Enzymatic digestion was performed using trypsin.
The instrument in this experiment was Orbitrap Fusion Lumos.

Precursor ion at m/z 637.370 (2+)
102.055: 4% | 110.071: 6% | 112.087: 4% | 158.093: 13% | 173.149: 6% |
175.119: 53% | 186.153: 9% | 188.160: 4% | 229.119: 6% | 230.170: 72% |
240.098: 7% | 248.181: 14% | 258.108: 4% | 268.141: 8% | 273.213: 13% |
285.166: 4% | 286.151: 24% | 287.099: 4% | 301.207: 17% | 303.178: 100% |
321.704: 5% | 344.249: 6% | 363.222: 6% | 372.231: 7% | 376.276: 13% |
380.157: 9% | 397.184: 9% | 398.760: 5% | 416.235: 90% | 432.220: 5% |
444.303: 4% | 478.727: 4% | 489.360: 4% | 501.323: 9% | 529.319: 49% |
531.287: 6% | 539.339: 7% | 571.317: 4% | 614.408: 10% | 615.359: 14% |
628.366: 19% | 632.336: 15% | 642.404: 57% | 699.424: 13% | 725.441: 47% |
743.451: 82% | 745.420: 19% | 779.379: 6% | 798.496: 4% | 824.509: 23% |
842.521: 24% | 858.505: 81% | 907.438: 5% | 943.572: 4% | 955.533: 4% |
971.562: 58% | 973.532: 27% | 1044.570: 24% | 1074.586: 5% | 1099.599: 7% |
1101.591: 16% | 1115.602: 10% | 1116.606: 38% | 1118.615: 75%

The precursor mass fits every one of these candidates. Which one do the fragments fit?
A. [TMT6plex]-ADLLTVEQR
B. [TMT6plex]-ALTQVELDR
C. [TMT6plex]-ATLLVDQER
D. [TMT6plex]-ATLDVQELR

Option A. b and y ions with a match: 15 for A, 4 for B, 6 for C and 4 for D.

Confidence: firm
Peak identities: y1 (175.119); y2 (303.178); y3 (432.220); y4 (531.287); y5 (632.336); y6 (745.420); y7 (858.505); y8 (973.532); b1 (301.207); b2 (416.235); b3 (529.319); b4 (642.404); b5 (743.451); b6 (842.521); b7 (971.562); y1-NH3 (158.093); y2-H2O (285.166); y2-NH3 (286.151); b5-H2O (725.441); b6-H2O (824.509); a1 (273.213); a3 (501.323); a4 (614.408); a7 (943.572); p-H2O 2+ (628.366); internal-DL (229.119); internal-EQ-H2O (240.098); internal-EQ (258.108); Imm-E (102.055); Imm-R-NH3 (112.087); cleaved tag (230.170)